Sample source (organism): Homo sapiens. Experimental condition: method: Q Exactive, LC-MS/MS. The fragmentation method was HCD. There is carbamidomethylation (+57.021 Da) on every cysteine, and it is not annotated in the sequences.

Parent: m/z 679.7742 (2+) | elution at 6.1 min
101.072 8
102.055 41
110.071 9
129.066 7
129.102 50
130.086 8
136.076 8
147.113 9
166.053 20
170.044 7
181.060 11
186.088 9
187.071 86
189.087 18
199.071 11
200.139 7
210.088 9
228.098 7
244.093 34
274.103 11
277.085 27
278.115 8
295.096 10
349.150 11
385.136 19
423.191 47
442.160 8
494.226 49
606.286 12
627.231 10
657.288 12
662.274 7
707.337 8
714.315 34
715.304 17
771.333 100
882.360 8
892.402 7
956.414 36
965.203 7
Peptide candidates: {"ESGEGQGGYAKEM[+15.9949]": "90%"}
PTMs: oxidation on M13; Molecular formula: C54H83N15O24S; Explained intensity: 79%; Source protein: NAD(P) transhydrogenase, mitochondrial (NNT, Q13423); Location: 280-292; Measured neutral mass: 1357.534 Da
Assignments: imm(Q) at 101.07; a1 at 102.06; imm(Y) at 136.08; y1 at 166.05; internal-GQ at 186.09; internal-GE at 187.07; a2 at 189.09; b2-18 at 199.07; internal-AK at 200.14; internal-GEG at 244.09; b3 at 274.10; y2-18 at 277.09; internal-GGY at 278.12; y2 at 295.10; y6-17^2 at 349.15; b4-18 at 385.14; y3 at 423.19; b5-18 at 442.16; y4 at 494.23; b7-18 at 627.23; y5 at 657.29; y7-64 at 707.34; y6 at 714.32; y7 at 771.33; y8-17 at 882.36; y9 at 956.41